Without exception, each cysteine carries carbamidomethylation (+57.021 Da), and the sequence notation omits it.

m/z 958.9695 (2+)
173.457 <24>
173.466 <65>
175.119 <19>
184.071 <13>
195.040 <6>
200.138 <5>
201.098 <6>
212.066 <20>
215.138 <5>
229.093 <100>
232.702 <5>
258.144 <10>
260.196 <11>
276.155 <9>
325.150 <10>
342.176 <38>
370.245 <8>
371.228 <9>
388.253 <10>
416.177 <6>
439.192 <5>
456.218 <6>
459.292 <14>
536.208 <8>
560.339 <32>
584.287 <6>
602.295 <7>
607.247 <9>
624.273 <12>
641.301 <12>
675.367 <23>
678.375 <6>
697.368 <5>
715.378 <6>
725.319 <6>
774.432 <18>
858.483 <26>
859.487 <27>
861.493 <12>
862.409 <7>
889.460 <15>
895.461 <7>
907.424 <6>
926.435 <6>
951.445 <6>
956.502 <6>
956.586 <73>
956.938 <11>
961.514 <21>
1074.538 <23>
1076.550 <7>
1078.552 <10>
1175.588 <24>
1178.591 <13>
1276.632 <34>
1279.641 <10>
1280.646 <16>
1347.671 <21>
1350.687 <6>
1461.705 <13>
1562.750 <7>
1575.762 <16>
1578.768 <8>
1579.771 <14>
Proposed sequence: NNINNATTNADVDTAQIK
Match probability: 99%
Alternatives: n/a
Elemental formula: C77H129N25O32
Calculated mass: 1915.9235 Da
Precursor mass error: +0.5 ppm
Share of listed intensity explained: 49%
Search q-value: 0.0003
Precursor neutral mass: 1915.924 Da
Fragment matches:
173.457 <24> "unassigned"
173.466 <65> "unassigned"
175.119 <19> "unassigned"
184.071 <13> "unassigned"
195.040 <6> "unassigned"
200.138 <5> "unassigned"
201.098 <6> "a2"
212.066 <20> "b2-NH3"
215.138 <5> "unassigned"
229.093 <100> "b2"
232.702 <5> "unassigned"
258.144 <10> "unassigned"
260.196 <11> "y2"
276.155 <9> "unassigned"
325.150 <10> "b3-NH3"
342.176 <38> "b3"
370.245 <8> "y3-H2O"
371.228 <9> "y3-NH3"
388.253 <10> "y3"
416.177 <6> "internal DTAQ"
439.192 <5> "b4-NH3"
456.218 <6> "b4"
459.292 <14> "y4"
536.208 <8> "unassigned"
560.339 <32> "y5"
584.287 <6> "unassigned"
602.295 <7> "unassigned"
607.247 <9> "unassigned"
624.273 <12> "b6-NH3"
641.301 <12> "b6"
675.367 <23> "y6"
678.375 <6> "unassigned"
697.368 <5> "unassigned"
715.378 <6> "unassigned"
725.319 <6> "b7-NH3"
774.432 <18> "y7"
858.483 <26> "unassigned"
859.487 <27> "unassigned"
861.493 <12> "unassigned"
862.409 <7> "unassigned"
889.460 <15> "y8"
895.461 <7> "unassigned"
907.424 <6> "unassigned"
926.435 <6> "unassigned"
951.445 <6> "unassigned"
956.502 <6> "unassigned"
956.586 <73> "unassigned"
956.938 <11> "unassigned"
961.514 <21> "unassigned"
1074.538 <23> "y10"
1076.550 <7> "unassigned"
1078.552 <10> "unassigned"
1175.588 <24> "y11"
1178.591 <13> "unassigned"
1276.632 <34> "y12"
1279.641 <10> "unassigned"
1280.646 <16> "unassigned"
1347.671 <21> "y13"
1350.687 <6> "unassigned"
1461.705 <13> "y14"
1562.750 <7> "unassigned"
1575.762 <16> "y15"
1578.768 <8> "unassigned"
1579.771 <14> "unassigned"

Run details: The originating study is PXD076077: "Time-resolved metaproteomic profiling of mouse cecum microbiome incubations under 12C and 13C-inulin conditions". Cecal microbial cells incubated anaerobically at 37 °C in 10-fold diluted Gifu medium with 4 g/l inulin or U-13C-inulin; proteins trypsin-digested; label-free DDA LC-MS/MS on Orbitrap Fusion. The peptides result from digestion with trypsin. Instrument used: Orbitrap Fusion. Fragmentation used: HCD.